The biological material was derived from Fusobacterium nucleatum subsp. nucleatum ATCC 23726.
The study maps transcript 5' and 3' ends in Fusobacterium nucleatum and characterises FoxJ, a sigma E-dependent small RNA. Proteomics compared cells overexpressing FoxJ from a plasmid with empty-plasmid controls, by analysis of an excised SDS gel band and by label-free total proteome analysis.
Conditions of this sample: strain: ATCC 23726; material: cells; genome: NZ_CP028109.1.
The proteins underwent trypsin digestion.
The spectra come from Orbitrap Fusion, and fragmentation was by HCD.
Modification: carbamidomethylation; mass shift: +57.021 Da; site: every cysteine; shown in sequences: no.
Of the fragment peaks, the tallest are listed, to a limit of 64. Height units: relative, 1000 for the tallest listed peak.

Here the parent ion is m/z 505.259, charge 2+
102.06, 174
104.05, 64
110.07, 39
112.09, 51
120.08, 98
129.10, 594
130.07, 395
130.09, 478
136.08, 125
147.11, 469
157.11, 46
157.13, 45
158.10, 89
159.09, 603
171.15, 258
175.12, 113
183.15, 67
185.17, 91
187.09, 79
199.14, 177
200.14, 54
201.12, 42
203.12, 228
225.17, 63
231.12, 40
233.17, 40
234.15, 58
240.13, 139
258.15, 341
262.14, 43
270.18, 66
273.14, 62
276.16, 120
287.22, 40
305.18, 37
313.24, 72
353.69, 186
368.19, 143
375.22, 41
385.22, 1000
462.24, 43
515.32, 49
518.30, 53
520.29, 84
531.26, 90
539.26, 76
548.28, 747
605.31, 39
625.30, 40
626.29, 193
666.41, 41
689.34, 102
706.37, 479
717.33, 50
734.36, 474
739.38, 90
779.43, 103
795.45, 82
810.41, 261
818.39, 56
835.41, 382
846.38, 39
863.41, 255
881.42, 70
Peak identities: 147.11 = y1 +K, 276.16 = y2 +E, 462.24 = y3 +W, 625.30 = y4 +Y, 385.22 = b3 +RID, 548.28 = b4 +Y, 734.36 = b5 +W, 863.41 = b6 +E, 129.10 = y1-H2O, 130.09 = y1-NH3, 258.15 = y2-H2O, 368.19 = b3-NH3, 531.26 = b4-NH3, 717.33 = b5-NH3, 846.38 = b6-NH3, 520.29 = a4, 706.37 = a5, 835.41 = a6, 102.06 = immonium E, 112.09 = immonium R-NH3, 136.08 = immonium Y, 159.09 = immonium W
Putative peptide: RIDYWEK
Match confidence: near certain, 99%
Formula: C47H68N12O13 | Monoisotopic mass: 1008.5029 Da | Matched intensity: 63% | Bonds covered: 4 of 6 | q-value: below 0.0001 | Protein's organism: Fusobacterium nucleatum | Neutral mass: 1008.503 Da | Order not shown by the fragments: R1-D3
Likely interfering peptide: VVALSGGYSR (2+), giving 175.12 = y1, 199.14 = b2, 270.18 = b3, 539.26 = y5, 626.29 = y6, 739.38 = y7, 810.41 = y8